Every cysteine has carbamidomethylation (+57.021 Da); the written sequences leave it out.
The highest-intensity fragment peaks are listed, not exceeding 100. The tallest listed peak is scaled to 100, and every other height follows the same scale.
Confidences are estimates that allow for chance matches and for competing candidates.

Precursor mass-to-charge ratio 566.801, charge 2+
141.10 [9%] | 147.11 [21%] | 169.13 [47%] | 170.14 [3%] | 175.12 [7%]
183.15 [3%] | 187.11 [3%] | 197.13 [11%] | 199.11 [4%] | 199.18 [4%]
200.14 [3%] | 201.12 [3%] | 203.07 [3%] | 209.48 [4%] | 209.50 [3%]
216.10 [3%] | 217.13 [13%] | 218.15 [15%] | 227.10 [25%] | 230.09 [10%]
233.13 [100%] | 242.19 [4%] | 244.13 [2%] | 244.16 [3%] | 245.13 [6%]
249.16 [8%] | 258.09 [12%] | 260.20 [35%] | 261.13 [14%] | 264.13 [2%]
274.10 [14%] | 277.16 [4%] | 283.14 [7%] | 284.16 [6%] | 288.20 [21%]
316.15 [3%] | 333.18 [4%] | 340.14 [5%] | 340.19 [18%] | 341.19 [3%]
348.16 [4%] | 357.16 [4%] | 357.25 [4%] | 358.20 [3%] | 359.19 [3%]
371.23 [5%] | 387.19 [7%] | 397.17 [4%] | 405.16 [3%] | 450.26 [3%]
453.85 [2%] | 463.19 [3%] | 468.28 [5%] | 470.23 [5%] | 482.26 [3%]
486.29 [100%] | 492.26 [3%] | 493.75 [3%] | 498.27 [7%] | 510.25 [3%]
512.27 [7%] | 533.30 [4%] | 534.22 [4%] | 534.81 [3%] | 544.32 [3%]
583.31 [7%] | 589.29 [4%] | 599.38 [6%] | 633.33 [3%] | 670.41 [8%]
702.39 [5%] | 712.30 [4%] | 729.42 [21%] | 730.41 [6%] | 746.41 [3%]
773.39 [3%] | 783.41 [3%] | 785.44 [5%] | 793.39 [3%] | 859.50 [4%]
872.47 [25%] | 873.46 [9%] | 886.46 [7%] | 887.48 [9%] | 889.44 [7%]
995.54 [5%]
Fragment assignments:
  147.11 y_1
  260.20 y_2
  486.29 y_4
  599.38 y_5
  670.41 y_6
  785.44 y_7
  872.47 y_8
  261.13 b_2
  348.16 b_3
  534.22 b_5
  242.19 y_2-H2O
  371.23 y_3-H2O
  468.28 y_4-H2O
  197.13 b_2-CH4SO
  284.16 b_3-CH4SO
  470.23 b_5-CH4SO
  233.13 a_2
  199.11 internal PE-CO
  201.12 internal IS
  203.07 internal SD
  227.10 internal PE
  274.10 internal SDA
  316.15 internal ISD
  340.19 internal IPE
  387.19 internal ISDA
Putative IDs:
* M[Oxidation]ISDAIPELK (confidence 99%)
Mods: oxidation on M1 | Formula: C49H85N11O17S | Monoisotopic mass: 1131.5846 Da | Explained intensity: 54% | Bonds covered: 7 of 9 | Protein match: Malate dehydrogenase, mitochondrial (MDH2, P40926) | Observed mass: 1131.587 Da

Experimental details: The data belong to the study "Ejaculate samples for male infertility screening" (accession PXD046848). Sampled organism(s): Homo sapiens. The proteins underwent trypsin digestion. Mass spectrometer: Q Exactive HF.